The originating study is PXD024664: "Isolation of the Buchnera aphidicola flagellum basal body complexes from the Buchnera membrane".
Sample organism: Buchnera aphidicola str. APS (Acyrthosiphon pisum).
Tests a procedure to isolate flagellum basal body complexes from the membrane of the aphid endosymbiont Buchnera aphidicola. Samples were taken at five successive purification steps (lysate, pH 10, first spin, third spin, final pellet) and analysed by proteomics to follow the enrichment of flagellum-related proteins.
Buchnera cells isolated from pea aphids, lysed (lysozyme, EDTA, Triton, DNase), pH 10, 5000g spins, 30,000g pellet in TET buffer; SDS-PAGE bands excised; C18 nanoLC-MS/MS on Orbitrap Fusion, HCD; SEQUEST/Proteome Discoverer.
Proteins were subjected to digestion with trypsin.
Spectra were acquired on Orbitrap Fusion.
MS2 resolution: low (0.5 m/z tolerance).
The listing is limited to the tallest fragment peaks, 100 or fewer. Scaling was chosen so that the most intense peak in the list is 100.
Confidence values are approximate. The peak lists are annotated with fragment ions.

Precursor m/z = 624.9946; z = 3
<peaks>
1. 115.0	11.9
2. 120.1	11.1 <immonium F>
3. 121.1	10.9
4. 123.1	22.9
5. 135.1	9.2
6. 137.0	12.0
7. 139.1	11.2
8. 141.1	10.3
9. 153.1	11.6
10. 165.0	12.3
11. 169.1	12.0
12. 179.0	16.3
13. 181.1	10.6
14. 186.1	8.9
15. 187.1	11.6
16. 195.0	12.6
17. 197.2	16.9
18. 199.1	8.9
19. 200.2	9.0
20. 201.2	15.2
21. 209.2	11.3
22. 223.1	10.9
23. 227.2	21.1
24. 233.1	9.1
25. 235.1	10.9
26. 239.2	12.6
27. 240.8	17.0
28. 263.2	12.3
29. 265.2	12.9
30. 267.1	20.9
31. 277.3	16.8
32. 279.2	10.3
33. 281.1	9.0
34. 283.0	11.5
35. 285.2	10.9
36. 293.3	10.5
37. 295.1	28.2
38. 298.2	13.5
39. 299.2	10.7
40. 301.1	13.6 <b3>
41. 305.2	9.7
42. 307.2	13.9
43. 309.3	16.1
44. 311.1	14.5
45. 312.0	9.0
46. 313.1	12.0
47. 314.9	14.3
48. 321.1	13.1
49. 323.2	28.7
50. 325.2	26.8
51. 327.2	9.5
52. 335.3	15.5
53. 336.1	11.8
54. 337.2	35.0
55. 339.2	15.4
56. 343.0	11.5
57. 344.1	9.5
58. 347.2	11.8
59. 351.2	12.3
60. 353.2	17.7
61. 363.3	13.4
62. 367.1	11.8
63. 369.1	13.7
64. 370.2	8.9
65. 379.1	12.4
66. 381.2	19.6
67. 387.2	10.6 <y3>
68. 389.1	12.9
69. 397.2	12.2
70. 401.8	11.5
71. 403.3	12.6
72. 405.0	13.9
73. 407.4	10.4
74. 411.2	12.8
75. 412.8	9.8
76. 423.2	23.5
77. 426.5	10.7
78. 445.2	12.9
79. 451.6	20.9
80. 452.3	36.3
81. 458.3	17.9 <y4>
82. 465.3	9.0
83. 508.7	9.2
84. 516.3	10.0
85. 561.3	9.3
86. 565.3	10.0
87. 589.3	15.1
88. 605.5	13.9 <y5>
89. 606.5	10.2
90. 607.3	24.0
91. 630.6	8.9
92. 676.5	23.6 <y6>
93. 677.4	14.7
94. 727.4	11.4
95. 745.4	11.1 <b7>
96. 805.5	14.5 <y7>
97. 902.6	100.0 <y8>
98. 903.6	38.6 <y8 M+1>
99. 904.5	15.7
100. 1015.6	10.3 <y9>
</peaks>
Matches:
#1 NGETLDDILPEAFALVR (almost certain, 99%)
PTMs: none
Molecular formula: C83H133N21O28
Error: -0.5 ppm
Backbone bonds with an ion: 9 of 16
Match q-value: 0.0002
Protein match: Protein translocase subunit SecA (secA, P57297)
Residues: 56-72